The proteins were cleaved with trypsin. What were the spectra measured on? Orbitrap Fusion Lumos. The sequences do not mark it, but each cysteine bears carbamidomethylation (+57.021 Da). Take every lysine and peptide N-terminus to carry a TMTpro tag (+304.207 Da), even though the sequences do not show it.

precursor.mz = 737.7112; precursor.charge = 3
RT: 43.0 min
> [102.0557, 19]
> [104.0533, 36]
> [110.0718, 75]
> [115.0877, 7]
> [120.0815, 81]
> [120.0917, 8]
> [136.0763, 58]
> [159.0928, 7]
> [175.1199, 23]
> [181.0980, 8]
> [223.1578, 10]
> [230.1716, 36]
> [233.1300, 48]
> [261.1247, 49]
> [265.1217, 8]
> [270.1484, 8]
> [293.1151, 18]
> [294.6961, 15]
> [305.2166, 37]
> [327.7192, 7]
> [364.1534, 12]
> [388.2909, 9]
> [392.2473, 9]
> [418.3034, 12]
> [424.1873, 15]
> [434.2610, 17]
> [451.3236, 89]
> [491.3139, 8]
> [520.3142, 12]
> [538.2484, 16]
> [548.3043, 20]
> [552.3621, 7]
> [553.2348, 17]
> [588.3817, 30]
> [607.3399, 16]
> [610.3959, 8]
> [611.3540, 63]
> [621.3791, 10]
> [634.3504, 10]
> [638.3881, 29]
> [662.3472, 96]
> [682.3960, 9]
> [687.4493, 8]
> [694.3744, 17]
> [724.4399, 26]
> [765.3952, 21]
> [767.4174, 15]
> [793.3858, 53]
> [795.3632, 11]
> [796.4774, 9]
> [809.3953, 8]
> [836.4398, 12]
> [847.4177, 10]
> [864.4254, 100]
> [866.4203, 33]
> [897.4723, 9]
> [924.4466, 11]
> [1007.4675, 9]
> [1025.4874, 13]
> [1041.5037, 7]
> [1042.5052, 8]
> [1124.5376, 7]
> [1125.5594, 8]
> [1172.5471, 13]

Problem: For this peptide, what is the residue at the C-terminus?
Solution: It is lysine (K).

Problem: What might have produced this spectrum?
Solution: {"ENNMAPYYEALCK": 0.99}

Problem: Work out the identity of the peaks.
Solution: 451.32 y1, 611.35 y2, 724.44 y3, 434.26 b1, 548.30 b2, 662.35 b3, 793.39 b4, 864.43 b5, 1124.54 b7, 634.35 a3, 765.40 a4, 364.15 int YEA, 424.19 int PYY, 553.23 int PYYE, 102.06 immonium E, 104.05 immonium M, 136.08 immonium Y, 305.22 cleaved tag

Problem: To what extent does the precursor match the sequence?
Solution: Calculated m/z: 737.7072; error: +5.5 ppm.

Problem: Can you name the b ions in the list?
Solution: b1, b2, b3, b4, b5 and b7.